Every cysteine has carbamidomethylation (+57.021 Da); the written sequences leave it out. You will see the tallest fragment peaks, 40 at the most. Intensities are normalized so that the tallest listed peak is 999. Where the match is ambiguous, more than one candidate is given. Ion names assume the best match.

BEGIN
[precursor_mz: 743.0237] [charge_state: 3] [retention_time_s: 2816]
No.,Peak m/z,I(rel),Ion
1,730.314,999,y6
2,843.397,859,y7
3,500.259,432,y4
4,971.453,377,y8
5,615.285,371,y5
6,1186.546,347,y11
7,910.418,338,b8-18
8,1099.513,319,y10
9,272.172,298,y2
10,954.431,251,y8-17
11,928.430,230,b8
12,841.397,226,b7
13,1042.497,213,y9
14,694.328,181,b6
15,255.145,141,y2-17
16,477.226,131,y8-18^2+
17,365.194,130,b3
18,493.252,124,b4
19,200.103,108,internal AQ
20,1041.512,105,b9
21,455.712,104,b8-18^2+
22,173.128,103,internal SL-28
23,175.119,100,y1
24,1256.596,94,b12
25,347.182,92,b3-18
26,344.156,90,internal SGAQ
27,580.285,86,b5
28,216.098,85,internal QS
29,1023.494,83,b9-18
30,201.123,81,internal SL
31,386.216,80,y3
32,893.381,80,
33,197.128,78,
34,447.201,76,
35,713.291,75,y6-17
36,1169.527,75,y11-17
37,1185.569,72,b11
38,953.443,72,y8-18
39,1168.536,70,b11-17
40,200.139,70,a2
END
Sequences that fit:
- NLHQSNFSLSGAQIDDNNPR [near certain]
Modified residues: none
Molecular formula: C92H143N31O34
Theoretical neutral mass: 2226.0414 Da
Error: +3.5 ppm
Share of listed intensity explained: 97%
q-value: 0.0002
Organism: Mus musculus

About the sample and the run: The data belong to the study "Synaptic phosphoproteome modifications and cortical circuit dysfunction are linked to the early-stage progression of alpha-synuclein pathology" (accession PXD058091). Sample: Mus musculus. Sample details: strain: C57; material: sensorimotor cortex homogenate; treatment: monomeric alpha-synuclein (control); time: 3 months post-injection; extract: phosphopeptide enrichment (PolyMAC). Enzyme: trypsin. The instrument was Orbitrap Fusion Lumos, and the fragmentation method was HCD.